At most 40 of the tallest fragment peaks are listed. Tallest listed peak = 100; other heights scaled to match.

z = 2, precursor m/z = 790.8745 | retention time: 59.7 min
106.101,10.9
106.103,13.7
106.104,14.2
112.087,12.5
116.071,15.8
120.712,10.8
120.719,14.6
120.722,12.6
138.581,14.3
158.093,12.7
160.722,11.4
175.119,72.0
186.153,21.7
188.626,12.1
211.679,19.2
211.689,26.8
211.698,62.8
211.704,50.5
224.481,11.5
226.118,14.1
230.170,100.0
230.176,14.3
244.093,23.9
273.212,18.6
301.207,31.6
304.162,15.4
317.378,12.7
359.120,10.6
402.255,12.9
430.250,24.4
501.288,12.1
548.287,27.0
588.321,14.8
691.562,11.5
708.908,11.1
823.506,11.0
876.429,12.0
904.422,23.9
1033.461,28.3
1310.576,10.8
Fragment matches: 175.12 is y1+ +R, 304.16 is y2+ +E, 548.29 is y4+ +ML, 301.21 is b1+ +[TMT6plex]-A, 430.25 is b2+ +E, 501.29 is b3+ +A, 588.32 is b4+ +S, 904.42 is b7+ +SDN, 1033.46 is b8+ +E, 158.09 is y1-NH3+, 273.21 is a1+, 402.26 is a2+, 876.43 is a7+, 359.12 is int(DNE), 112.09 is immonium R-NH3, 230.17 is whole tag
Proposed sequence: [TMT6plex]-AEASSDNEMLER (secure, 99%)
Chemical formula: C60[13C]4H106N17[15N]O26S
Calculated monoisotopic mass: 1579.7351 Da
Intensity explained: 50%
Bond coverage: 8 of 11
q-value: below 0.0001
Source protein: DNA polymerase alpha catalytic subunit (PolA1, P26019)
Location: 210-221
Neutral mass: 1579.734 Da

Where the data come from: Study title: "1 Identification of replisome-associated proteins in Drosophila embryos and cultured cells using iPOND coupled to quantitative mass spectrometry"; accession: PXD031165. Taxon: Drosophila melanogaster. Sample details: material: whole embryos; time: 3-5 h after egg laying (post-MZT); extract: iPOND streptavidin pull-down of EdU-labelled nascent chromatin; multiplexed conditions: EdU pulse and thymidine chase replicates. Proteins were proteolysed with trypsin. Fragmented using HCD.